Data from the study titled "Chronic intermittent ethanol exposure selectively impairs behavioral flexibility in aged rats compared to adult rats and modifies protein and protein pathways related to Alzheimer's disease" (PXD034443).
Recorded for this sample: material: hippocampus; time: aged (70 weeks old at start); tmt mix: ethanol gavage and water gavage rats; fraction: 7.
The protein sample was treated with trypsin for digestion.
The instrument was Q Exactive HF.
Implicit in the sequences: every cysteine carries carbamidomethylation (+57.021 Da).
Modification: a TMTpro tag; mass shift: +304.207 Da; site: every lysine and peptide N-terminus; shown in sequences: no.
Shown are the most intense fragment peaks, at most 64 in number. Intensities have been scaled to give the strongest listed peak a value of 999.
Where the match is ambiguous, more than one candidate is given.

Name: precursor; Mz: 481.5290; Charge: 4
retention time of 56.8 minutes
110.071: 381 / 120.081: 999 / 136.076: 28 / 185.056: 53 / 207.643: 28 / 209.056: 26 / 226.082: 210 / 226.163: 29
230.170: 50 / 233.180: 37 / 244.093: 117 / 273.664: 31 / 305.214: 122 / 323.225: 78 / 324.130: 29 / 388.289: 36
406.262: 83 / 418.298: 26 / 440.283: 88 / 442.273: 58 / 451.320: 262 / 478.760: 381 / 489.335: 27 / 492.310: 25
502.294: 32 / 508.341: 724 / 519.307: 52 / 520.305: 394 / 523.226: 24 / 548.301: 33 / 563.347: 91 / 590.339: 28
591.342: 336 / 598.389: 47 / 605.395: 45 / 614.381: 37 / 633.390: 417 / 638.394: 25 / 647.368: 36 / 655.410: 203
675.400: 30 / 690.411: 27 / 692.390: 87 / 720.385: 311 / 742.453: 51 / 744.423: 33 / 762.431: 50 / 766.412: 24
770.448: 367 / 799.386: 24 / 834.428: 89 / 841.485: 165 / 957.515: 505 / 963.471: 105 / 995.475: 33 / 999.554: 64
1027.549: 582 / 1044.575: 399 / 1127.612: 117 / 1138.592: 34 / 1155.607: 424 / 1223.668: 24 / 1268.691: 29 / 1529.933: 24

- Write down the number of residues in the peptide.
  Peptide length = 13 residues.

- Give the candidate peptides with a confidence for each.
  * GGTLHADAQLFGK 0.99

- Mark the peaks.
  451.320 y1
226.163 y1²⁺
508.341 y2
655.410 y3
520.305 b3
633.390 b4
770.448 b5
841.485 b6
478.760 b7²⁺
1027.549 b8
1155.607 b9
1268.691 b10
492.310 a3
605.395 a4
742.453 a5
999.554 a8
1127.612 a9
324.130 HAD internal
110.071 immonium H
120.081 immonium F
305.214 cleaved tag

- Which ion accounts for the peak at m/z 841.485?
  The annotation at m/z 841.485 is b6, which stands for the first 6 residues (GGTLHA), charge 1+.

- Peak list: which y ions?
  y1, y2 and y3.